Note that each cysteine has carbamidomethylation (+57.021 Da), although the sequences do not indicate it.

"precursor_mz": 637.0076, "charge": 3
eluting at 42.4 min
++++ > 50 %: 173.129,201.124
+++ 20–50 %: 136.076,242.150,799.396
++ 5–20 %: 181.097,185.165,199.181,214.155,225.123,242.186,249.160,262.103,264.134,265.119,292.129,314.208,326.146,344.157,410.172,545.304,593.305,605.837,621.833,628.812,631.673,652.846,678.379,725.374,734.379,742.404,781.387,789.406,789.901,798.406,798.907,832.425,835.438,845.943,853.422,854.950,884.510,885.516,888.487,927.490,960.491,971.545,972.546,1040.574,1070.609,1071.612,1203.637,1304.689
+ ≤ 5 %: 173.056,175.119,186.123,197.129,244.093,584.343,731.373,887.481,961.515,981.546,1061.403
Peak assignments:
344.157,y3 +HTS
799.396,y8
927.490,y9 +K
1040.574,y10 +L
1203.637,y11 +Y
1304.689,y12 +T
652.846,y12^2+
734.379,y13^2+ +Y
798.406,y14^2+ +Q
854.950,y15^2+ +L
201.124,b2 +SL
314.208,b3 +L
326.146,y3-H2O
781.387,y8-H2O
725.374,y13-H2O^2+
789.406,y14-H2O^2+
789.901,y14-NH3^2+
845.943,y15-H2O^2+
173.129,a2
214.155,int LQ-CO
242.150,int LQ
242.186,int LK
264.134,int QY-CO
265.119,int YT
292.129,int QY
593.305,int PTSGIH
136.076,imm. Y
798.907,y14^2+ iso1
Peptide matches:
- SLLQYTYLKPTSGIHTS | secure
PTMs: none | Calculated mass: 1907.9993 Da | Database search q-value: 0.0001 | Observed mass: 1908.001 Da

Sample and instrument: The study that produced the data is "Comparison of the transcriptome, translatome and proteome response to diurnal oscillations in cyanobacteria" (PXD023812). Origin (species): Synechocystis sp. PCC 6803 substr. GT-I. Bead-beating lysis in 8 M urea/TEAB, DTT/CAA reduction-alkylation, Lys-C then trypsin digestion, C18 Sep-Pak cleanup; nanoLC on 50 cm C18 column, 90 min gradient, Q Exactive HF data-dependent Top 8 acquisition. Experimental condition: strain: PCC 6803 substrain GT-I; material: cells; medium: BG-11; setting: turbidostat photobioreactor, artificial day-night light regime, 7% CO2. The digest was prepared with trypsin. Peptides were fragmented with HCD and the spectra were recorded on Q Exactive HF.